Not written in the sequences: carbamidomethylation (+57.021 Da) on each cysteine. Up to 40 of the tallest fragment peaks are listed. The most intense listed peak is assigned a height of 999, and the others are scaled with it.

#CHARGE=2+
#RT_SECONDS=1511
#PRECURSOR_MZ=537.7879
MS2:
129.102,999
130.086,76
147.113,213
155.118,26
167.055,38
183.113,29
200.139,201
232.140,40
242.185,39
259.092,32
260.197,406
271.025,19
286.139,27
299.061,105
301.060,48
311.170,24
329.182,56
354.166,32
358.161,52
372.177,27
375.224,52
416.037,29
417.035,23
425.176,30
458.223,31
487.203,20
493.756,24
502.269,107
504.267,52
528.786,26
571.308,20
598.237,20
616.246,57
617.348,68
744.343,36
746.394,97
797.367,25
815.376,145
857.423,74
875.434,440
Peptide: AKEEIEDIK, probability 99%
Mods: none
Theoretical neutral mass: 1073.5605 Da
Error: +0.7 ppm
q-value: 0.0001
From protein: Uncharacterized protein (AXG93_4751s1330, A0A176VHF4)
Measured neutral mass: 1073.561 Da
Order not fixed by the main ion series: none
Assignments: y1-H2O 129.102, y7 875.434, y2 260.197, y1 147.113, b2 200.139, b7 815.376, y8²⁺ 502.269, y6 746.394, y1-NH3 130.086, y7-H2O 857.423, y5 617.348, b3 329.182, internal-IED 358.161, y3 375.224, y4 504.267, y2-H2O 242.185, internal-EEI-H2O 354.166, internal-EE 259.092, b4 458.223, b2-NH3 183.113, internal-EEI 372.177, parent-H2O²⁺ 528.786, b7-H2O 797.367, b3-H2O 311.170, y8-NH3²⁺ 493.756, internal-EIED 487.203, b5 571.308

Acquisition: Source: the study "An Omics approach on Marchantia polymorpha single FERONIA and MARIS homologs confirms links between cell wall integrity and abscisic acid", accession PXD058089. Material from Marchantia polymorpha was analysed. Experimental condition: run type: fraction series; material: thallus with rhizoids; pooled conditions: Tak-1, Tak-2, Mpfer-1, Mpmri-1; extract: strong cation exchange fractionation; fraction: SCX fraction 6. The digest was prepared with trypsin. The mass spectrometer used was Q Exactive Plus, with HCD as the fragmentation method.